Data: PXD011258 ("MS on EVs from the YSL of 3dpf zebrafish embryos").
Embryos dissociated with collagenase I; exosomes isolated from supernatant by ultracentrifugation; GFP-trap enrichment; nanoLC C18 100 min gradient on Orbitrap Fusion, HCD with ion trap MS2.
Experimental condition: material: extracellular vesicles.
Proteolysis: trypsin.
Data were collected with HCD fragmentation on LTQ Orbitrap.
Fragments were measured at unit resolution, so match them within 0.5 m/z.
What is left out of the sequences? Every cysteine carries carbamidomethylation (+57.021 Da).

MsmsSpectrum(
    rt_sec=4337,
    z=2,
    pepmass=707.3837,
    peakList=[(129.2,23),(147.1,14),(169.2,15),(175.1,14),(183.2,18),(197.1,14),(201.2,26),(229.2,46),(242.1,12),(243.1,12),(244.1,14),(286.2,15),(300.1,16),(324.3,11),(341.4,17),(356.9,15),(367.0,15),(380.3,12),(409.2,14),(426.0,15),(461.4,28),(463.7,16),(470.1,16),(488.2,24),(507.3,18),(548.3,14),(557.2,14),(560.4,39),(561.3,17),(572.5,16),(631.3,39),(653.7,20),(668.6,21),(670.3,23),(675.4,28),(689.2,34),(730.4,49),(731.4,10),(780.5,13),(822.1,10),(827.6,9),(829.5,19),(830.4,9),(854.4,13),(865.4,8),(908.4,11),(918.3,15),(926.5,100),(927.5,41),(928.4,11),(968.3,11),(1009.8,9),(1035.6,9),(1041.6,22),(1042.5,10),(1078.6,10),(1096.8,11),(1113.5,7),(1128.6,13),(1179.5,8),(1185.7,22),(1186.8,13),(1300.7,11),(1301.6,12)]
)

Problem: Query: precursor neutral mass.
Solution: 1412.753 Da. Working: subtract the proton mass 1.00728 from the m/z, then multiply by 2.

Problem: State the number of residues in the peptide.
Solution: 14 residues.

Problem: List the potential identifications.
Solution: {"LDGSDPVVAVSNLK": "99%"}

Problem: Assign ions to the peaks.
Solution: y1 = 147.1; a2 = 201.2; b2 = 229.2; y2-H2O = 242.1; b3 = 286.2; y4 = 461.4; b5 = 488.2; a6 = 557.2; y5 = 560.4; y5+i = 561.3; y6 = 631.3; y7 = 730.4; y7+i = 731.4; y8 = 829.5; y8+i = 830.4; b9 = 854.4; y9 = 926.5; y9+i = 927.5; y10 = 1041.6; y10+i = 1042.5; y11 = 1128.6; y12 = 1185.7; y12+i = 1186.8; y13 = 1300.7

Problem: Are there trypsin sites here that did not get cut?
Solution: Missed cleavages: none.

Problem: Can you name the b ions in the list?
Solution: b2, b3, b5 and b9.

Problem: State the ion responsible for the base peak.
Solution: The peak at m/z 926.5 is y9: the last 9 residues (PVVAVSNLK), charge 1+.

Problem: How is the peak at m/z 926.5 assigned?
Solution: You are looking at y9 at m/z 926.5, which corresponds to the last 9 residues (PVVAVSNLK), charge 1+.